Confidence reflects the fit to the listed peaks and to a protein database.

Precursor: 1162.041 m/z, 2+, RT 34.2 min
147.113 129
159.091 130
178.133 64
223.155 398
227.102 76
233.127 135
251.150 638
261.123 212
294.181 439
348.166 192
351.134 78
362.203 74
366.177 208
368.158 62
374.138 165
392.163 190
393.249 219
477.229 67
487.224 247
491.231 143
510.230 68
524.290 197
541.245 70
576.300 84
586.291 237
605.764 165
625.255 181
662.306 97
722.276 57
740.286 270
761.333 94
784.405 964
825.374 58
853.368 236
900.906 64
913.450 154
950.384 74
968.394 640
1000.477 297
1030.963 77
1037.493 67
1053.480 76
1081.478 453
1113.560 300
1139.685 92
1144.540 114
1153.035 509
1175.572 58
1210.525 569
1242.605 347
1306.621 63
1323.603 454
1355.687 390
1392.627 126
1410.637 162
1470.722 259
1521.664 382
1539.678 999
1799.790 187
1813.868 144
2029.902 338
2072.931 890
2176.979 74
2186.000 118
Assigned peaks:
147.113: y1
294.181: y2
393.249: y3
524.290: y4
784.405: y6
913.450: y7
1000.477: y8
1113.560: y9
1242.605: y10
1355.687: y11
1470.722: y12
1813.868: y15
2072.931: y18
2186.000: y19
251.150: b2
366.177: b3
510.230: b5
625.255: b6
740.286: b7
853.368: b8
968.394: b9
1081.478: b10
541.245: b10²⁺
1210.525: b11
605.764: b11²⁺
1323.603: b12
662.306: b12²⁺
1410.637: b13
1539.678: b14
1799.790: b16
2029.902: b18
2176.979: b19
348.166: b3-H2O
722.276: b7-H2O
950.384: b9-H2O
1392.627: b13-H2O
1521.664: b14-H2O
761.333: b14-H2O²⁺
223.155: a2
825.374: a8
1053.480: a10
1153.035: parent-H2O²⁺
227.102: int(EP)
233.127: int(PY-CO)
261.123: int(PY)
392.163: int(PYM)
491.231: int(PYMV)
Best candidate: HLDGSDDLDIELSEPYMVFK 99%
PTMs: none
Theoretical neutral mass: 2322.0726 Da
Share of listed intensity explained: 88%
Cleavages seen: 17 of 19
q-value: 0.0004
Order taken from the database: G4-S5, P15-Y16

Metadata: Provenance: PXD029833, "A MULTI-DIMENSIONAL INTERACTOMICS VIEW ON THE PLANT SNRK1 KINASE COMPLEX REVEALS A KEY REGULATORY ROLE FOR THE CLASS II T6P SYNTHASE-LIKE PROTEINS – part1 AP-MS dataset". Species of origin: Arabidopsis thaliana. Digest: trypsin.